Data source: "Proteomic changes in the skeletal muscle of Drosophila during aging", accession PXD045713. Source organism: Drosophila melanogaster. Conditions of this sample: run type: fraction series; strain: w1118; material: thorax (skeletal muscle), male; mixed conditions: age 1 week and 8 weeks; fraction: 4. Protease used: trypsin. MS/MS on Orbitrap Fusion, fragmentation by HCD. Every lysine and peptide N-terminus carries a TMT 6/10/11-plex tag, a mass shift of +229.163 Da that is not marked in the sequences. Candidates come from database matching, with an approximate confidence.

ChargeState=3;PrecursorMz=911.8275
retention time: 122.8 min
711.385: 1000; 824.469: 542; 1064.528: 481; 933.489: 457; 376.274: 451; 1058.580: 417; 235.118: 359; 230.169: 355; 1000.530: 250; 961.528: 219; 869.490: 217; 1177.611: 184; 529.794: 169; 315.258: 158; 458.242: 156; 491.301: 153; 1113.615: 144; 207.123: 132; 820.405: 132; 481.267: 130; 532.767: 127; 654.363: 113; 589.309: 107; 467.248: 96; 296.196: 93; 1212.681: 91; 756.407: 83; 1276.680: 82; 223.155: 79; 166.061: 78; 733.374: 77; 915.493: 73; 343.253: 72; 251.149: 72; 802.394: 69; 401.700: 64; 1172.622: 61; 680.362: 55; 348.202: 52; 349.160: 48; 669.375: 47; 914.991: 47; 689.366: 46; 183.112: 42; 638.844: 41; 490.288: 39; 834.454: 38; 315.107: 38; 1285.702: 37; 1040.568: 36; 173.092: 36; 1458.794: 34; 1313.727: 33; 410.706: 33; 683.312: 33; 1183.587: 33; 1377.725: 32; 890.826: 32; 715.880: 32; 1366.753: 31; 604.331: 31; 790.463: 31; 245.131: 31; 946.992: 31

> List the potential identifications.
IM(ox)NESLMLVTALNPHIGYDK (confident)

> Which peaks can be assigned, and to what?
173.092 int(TA); 207.123 int(PH-CO); 223.155 int(HI-CO); 230.169 cleaved tag; 235.118 int(PH); 245.131 int(LM); 251.149 int(HI); 315.258 a1; 343.253 b1; 348.202 int(PHI); 349.160 int(NPH); 376.274 y1; 481.267 y6^2; 490.288 b2; 491.301 y2; 529.794 y7^2; 604.331 b3; 654.363 y3; 669.375 b4-CH4SO; 683.312 int(PHIGYD); 711.385 y4; 733.374 b4; 756.407 b5-CH4SO; 802.394 b5-H2O; 820.405 b5; 824.469 y5; 869.490 b6-CH4SO; 933.489 b6; 946.992 b15-NH3^2; 961.528 y6; 1000.530 b7-CH4SO; 1058.580 y7; 1064.528 b7; 1113.615 b8-CH4SO; 1172.622 y8; 1177.611 b8; 1212.681 b9-CH4SO; 1276.680 b9; 1285.702 y9; 1313.727 b10-CH4SO; 1377.725 b10

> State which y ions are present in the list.
y1, y2, y3, y4, y5, y6, y7, y8 and y9.